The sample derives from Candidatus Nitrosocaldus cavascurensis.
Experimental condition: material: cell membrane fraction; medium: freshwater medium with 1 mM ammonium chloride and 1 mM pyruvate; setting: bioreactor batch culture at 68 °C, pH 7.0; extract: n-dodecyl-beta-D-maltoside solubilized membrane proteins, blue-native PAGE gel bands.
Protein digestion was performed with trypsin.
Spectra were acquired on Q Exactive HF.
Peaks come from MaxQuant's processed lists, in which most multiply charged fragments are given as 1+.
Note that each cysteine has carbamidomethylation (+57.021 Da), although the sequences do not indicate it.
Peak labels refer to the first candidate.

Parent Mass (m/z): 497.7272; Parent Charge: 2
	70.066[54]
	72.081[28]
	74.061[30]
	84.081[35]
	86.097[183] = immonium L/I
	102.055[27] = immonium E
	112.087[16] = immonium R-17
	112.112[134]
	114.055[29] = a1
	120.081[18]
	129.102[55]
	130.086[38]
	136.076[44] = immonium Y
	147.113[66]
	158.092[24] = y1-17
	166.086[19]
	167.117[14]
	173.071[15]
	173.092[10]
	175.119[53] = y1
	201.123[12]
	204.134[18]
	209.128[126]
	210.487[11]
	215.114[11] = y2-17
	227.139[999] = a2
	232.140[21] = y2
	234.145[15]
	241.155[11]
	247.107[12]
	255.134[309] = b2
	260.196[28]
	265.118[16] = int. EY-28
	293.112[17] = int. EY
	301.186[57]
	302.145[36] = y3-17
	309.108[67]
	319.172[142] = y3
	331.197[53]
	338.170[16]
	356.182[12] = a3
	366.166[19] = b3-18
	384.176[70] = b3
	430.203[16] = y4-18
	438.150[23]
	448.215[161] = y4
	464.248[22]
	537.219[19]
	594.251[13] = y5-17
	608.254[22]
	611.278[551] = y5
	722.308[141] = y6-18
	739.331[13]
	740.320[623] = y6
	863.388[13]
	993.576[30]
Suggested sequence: [Delta:H(2)C(2)]-DLEYESGR [0.85]
Theoretical neutral mass: 993.4403 Da
Precursor error: -0.5 ppm
Explained intensity: 77%
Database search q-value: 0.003
Organism: Candidatus Nitrosocaldus
Precursor neutral mass: 993.440 Da
Order taken from the database: D1-L2